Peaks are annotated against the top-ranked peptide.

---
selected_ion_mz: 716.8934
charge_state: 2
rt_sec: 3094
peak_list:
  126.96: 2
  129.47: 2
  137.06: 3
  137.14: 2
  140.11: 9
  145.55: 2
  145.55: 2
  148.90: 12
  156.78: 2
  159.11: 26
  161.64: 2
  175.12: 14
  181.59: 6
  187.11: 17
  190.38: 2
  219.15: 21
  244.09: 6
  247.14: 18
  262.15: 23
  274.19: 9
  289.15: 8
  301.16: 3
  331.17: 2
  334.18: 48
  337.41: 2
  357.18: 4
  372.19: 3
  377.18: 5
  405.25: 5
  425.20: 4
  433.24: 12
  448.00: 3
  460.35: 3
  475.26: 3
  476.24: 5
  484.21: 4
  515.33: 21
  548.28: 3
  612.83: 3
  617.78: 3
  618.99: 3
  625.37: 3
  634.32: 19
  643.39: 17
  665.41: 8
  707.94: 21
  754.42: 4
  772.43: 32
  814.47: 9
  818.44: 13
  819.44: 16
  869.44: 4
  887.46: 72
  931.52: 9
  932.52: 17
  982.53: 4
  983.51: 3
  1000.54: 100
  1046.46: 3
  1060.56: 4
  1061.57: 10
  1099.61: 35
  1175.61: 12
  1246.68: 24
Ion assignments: y8 at 1000.54, y7 at 887.46, b3 at 334.18, y9 at 1099.61, y6 at 772.43, a2 at 159.11, y10 at 1246.68, y4 at 515.33, int VF-CO at 219.15, int VF at 247.14, b2 at 187.11, y5 at 643.39, y1 at 175.12, b4 at 433.24, y2 at 274.19, a4 at 405.25, y6-H2O at 754.42, y8-H2O at 982.53, y7-H2O at 869.44, int FVLD at 475.26, y8-NH3 at 983.51
Possible sequences:
#1 SVFVLDEQGK[+56.0262]VR	0.90
Mods: propionylation on K10; Formula: C64H105N17O20; Calculated monoisotopic mass: 1431.7722 Da; Mass error: +0.0 ppm; Intensity explained: 64%; Bond coverage: 9 of 11; Source protein: Alkyl hydroperoxide reductase (NVIE_013750, A0A060HG58)

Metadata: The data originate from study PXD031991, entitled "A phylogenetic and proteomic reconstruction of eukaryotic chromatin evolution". Proteins were proteolysed with trypsin. Which instrument and fragmentation? Orbitrap Fusion Lumos and HCD.